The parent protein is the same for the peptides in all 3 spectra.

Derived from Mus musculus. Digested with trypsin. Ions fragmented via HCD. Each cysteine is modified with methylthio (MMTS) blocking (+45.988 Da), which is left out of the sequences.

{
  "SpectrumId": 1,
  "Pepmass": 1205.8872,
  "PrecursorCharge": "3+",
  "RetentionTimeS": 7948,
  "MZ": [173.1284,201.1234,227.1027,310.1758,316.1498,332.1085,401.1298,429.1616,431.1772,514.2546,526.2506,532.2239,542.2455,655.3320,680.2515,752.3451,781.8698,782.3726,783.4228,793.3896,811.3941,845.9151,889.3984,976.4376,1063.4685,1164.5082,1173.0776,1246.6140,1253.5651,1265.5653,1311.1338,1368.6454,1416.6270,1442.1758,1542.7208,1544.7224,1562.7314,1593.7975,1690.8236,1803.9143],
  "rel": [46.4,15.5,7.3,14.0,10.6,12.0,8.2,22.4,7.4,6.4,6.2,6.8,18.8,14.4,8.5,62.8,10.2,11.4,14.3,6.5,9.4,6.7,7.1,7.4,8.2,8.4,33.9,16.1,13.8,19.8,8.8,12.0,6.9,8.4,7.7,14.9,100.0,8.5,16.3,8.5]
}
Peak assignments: {"310.1758": "y2+", "526.2506": "y4+", "752.3451": "y6+", "889.3984": "y7+", "976.4376": "y8+", "1063.4685": "y9+", "1164.5082": "y10+", "1265.5653": "y11+", "1562.7314": "y14+", "781.8698": "y14++", "1690.8236": "y15+", "845.9151": "y15++", "1803.9143": "y16+", "1173.0776": "y21++", "1246.6140": "y22++", "1311.1338": "y23++", "1368.6454": "y24++", "1442.1758": "y25++", "1542.7208": "y27++", "201.1234": "b2+", "316.1498": "b3+", "431.1772": "b4+", "532.2239": "b5+", "1544.7224": "y14-H2O+", "173.1284": "a2+", "227.1027": "int PE", "332.1085": "int DDT", "429.1616": "int PESD", "542.2455": "int PESDI", "655.3320": "int PESDIL", "782.3726": "y14++ M+1"}
Plausible peptides:
1. SIDDTSNFDEFPESDILKPTVTTSSHPETDYK (99%)

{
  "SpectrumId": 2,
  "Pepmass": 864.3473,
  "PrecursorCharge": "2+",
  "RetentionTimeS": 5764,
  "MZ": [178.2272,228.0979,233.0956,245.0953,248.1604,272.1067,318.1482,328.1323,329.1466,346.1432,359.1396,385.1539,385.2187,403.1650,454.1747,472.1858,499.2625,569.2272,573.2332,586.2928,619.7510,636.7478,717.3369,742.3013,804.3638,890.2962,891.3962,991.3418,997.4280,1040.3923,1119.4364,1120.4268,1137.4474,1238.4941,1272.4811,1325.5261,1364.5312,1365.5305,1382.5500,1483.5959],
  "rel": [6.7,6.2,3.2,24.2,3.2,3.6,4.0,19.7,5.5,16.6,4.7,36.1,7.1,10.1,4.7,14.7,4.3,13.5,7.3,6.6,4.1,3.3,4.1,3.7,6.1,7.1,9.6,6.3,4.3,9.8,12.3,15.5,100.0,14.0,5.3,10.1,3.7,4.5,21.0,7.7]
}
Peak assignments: {"248.1604": "y2+", "385.2187": "y3+", "499.2625": "y4+", "586.2928": "y5+", "717.3369": "y6+", "804.3638": "y7+", "891.3962": "y8+", "1040.3923": "y9+", "1137.4474": "y10+", "569.2272": "y10++", "1238.4941": "y11+", "619.7510": "y11++", "1325.5261": "y12+", "1382.5500": "y13+", "1483.5959": "y14+", "742.3013": "y14++", "245.0953": "b2+", "346.1432": "b3+", "403.1650": "b4+", "1119.4364": "y10-H2O+", "1120.4268": "y10-NH3+", "1364.5312": "y13-H2O+", "1365.5305": "y13-NH3+", "328.1323": "b3-H2O+", "385.1539": "b4-H2O+", "472.1858": "b5-H2O+", "573.2332": "b6-H2O+", "318.1482": "a3+", "233.0956": "int MT"}
Plausible peptides:
1. [Acetyl]-AMTGSTPCSSMSNHTK (99%)

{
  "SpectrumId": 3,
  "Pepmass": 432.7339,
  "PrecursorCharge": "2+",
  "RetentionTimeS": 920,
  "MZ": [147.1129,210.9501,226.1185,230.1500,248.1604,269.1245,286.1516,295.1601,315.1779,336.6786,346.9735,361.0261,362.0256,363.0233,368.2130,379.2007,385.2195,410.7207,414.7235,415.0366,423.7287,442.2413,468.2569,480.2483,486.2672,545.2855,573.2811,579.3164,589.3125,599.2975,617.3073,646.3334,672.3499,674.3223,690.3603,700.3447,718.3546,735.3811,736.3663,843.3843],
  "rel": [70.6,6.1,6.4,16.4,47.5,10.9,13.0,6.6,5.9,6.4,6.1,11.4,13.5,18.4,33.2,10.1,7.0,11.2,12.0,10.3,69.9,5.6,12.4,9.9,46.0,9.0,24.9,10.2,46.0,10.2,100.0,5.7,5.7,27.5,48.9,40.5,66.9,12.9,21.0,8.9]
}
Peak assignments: {"147.1129": "y1+", "248.1604": "y2+", "379.2007": "y3+", "480.2483": "y4+", "579.3164": "y5+", "368.2130": "y6++", "286.1516": "b2+", "385.2195": "b3+", "486.2672": "b4+", "617.3073": "b5+", "718.3546": "b6+", "230.1500": "y2-H2O+", "269.1245": "b2-NH3+", "468.2569": "b4-H2O+", "599.2975": "b5-H2O+", "700.3447": "b6-H2O+", "589.3125": "a5+", "690.3603": "a6+", "423.7287": "precursor-H2O++"}
Plausible peptides:
1. ERVTMTK (99%)

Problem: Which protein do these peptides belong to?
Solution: Serine/threonine-protein kinase 38 (Stk38, Q91VJ4).

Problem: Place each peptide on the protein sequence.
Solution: AMTGSTPCSSMSNHTK (2-17), ERVTMTK (18-24), SIDDTSNFDEFPESDILKPTVTTSSHPETDYK (403-434).

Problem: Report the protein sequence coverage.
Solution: Sequence coverage is 12% (55 of 465 residues).